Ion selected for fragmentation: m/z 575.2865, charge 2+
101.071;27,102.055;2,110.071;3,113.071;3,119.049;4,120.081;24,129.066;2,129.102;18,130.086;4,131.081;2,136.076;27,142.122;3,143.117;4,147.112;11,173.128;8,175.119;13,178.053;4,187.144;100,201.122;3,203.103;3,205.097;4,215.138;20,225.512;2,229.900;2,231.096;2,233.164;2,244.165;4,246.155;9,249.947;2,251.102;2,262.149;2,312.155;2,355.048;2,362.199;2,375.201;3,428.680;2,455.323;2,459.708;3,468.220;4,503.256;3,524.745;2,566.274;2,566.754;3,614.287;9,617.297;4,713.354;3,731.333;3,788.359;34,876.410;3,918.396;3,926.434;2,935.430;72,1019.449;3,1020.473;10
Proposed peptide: TIFGNNQEAR
Assignment confidence: very strong, 99%
Alternative assignments: n/a
Elemental formula: C48H76N16O17 | Calculated mass: 1148.5574 Da | Precursor mass error: +0.9 ppm | Share of listed intensity explained: 67% | Bonds covered: 8 of 9 | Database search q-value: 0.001 | Protein: PH domain-containing protein (DDB_G0272765, Q86L43) | Residues: 1412-1421 | Taxon: Dictyostelium discoideum
Identified fragments: 175.12 y1, 246.16 y2, 375.20 y3, 503.26 y4, 617.30 y5, 731.33 y6, 788.36 y7, 935.43 y8, 468.22 y8^2, 215.14 b2, 918.40 y8-NH3, 459.71 y8-NH3^2, 187.14 a2, 566.27 p-H2O^2, 205.10 FG internal, 101.07 imm(Q), 102.06 imm(E), 120.08 imm(F)

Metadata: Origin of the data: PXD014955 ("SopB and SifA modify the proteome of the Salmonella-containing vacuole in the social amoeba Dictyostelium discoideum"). The study's record names Dictyostelium discoideum and Salmonella enterica subsp. enterica serovar Typhimurium str. 14028S. Conditions of this sample: fraction: gel slice 1. Digest: trypsin. Instrument: Q Exactive, HCD.